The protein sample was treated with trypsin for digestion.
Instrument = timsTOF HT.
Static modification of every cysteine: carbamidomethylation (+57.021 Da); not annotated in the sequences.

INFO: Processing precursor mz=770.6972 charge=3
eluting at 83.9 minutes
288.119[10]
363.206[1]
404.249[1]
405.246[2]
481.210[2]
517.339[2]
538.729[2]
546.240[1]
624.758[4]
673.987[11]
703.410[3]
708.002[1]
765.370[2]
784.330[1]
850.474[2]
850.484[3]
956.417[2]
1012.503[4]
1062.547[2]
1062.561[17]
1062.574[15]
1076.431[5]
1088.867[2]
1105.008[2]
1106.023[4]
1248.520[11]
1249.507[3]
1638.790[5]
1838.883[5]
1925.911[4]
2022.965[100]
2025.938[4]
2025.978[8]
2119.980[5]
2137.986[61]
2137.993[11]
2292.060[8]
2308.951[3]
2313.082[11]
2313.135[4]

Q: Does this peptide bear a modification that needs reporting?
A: No, none.

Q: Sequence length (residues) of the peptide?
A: The peptide is 20 residues long.

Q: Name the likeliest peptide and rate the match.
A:
- TADPSAEHFYEPDFWIISGK (prob. 99%)

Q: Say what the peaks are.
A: 288.119 b3, 404.249 y4, 517.339 y5, 624.758 b11^2, 703.410 y6, 850.484 y7, 956.417 b9, 1062.561 y9, 1105.008 y19^2, 1248.520 b11, 1638.790 y13, 1838.883 y15, 1925.911 y16, 2022.965 y17, 2119.980 y18-18, 2137.986 y18

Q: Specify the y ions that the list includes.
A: y4, y5, y6, y7, y9, y13, y15, y16, y17, y18 and y19.

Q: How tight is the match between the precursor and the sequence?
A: The calculated value is m/z 770.6953, and the resulting error is +2.5 ppm.

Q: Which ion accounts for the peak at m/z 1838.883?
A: m/z 1838.883: y15, the last 15 residues (AEHFYEPDFWIISGK), charge 1+.